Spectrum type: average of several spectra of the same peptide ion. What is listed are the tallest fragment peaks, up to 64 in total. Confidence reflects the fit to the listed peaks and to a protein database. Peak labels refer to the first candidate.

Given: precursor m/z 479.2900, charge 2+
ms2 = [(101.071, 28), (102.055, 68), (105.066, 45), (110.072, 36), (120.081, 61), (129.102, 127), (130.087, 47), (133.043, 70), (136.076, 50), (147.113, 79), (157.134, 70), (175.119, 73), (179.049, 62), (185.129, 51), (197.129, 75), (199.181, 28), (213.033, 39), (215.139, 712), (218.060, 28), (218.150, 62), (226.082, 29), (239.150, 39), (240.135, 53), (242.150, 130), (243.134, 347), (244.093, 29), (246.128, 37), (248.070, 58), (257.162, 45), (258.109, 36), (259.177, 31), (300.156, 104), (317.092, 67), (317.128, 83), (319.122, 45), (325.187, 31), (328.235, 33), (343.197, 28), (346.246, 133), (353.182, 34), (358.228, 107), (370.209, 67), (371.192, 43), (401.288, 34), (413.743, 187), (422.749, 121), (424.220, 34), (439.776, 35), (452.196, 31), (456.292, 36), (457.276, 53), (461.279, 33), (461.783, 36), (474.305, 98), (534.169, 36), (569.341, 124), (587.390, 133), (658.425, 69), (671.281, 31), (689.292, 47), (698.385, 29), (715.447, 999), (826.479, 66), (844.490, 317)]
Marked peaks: 147.113 (y1 +K) | 218.150 (y2 +A) | 346.246 (y3 +K) | 474.305 (y4 +Q) | 587.390 (y5 +L) | 658.425 (y6 +A) | 715.447 (y7 +G) | 358.228 (y7(2+)) | 844.490 (y8 +E) | 422.749 (y8(2+)) | 243.134 (b2 +LE) | 300.156 (b3 +G) | 371.192 (b4 +A) | 129.102 (y1-18) | 130.087 (y1-17) | 328.235 (y3-18) | 456.292 (y4-18) | 457.276 (y4-17) | 826.479 (y8-18) | 413.743 (y8-18(2+)) | 353.182 (b4-18) | 215.139 (a2) | 343.197 (a4) | 157.134 (AL-28 internal) | 185.129 (AL internal) | 242.150 (LQ internal) | 257.162 (QK internal) | 258.109 (EGA internal) | 370.209 (GALQ internal) | 101.071 (Imm-Q) | 102.055 (Imm-E)
Potential peptides:
1. LEGALQKAK, probability 99%
Modifications: none
Elemental formula: C42H76N12O13
Calculated mass: 956.5655 Da
Bond coverage: 8 of 8
Stretches of unproven order: none

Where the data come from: Derived from Homo sapiens. Fragmentation method: HCD.